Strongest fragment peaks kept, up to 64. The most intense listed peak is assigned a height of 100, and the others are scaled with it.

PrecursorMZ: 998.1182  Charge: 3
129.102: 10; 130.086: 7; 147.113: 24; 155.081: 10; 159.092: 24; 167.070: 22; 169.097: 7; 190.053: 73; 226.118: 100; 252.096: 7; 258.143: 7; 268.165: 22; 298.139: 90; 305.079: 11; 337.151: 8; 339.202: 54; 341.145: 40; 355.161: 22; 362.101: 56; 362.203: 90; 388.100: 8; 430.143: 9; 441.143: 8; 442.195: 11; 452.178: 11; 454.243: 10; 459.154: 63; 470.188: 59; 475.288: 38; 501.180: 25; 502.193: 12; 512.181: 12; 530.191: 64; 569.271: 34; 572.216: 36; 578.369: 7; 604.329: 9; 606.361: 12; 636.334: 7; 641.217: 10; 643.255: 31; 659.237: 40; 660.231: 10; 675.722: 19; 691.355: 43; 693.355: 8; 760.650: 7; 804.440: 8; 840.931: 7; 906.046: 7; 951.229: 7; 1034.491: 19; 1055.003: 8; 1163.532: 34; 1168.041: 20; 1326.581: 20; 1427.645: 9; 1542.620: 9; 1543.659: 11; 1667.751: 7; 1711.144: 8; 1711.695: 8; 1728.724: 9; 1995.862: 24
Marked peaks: 147.113 -> y(1), 362.203 -> y(3), 475.288 -> y(4), 604.329 -> y(5), 691.355 -> y(6), 804.440 -> y(7), 1034.491 -> y(9), 1163.532 -> y(10), 1427.645 -> y(12), 1055.003 -> y(18)²⁺, 190.053 -> b(1), 305.079 -> b(2), 362.101 -> b(3), 459.154 -> b(4), 530.191 -> b(5), 659.237 -> b(6), 129.102 -> y(1)-H2O, 130.086 -> y(1)-NH3, 258.143 -> y(2)-NH3, 441.143 -> b(4)-H2O, 512.181 -> b(5)-H2O, 641.217 -> b(6)-H2O, 502.193 -> a(5), 155.081 -> internal GP, 169.097 -> internal PA, 226.118 -> internal PQ, 268.165 -> internal IPG, 298.139 -> internal PAE, 337.151 -> internal EPQ-H2O, 339.202 -> internal PQI, 341.145 -> internal DGPA, 355.161 -> internal EPQ, 454.243 -> internal PGLW, 569.271 -> internal PGLWD, 606.361 -> internal PQIPGL, 636.334 -> internal PAEPQI, 159.092 -> immonium W
Best match: (+42.01)-M(+15.99)DGPAEPQIPGLWDTYEDDISEISQK
Probability correct: 0.99
Molecular formula: C130H194N30O49S
Calculated monoisotopic mass: 2991.3332 Da
Protein's organism: Homo sapiens
Precursor neutral mass: 2991.333 Da

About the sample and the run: Species: Homo sapiens. For digestion, trypsin was used. The fragmentation method was HCD.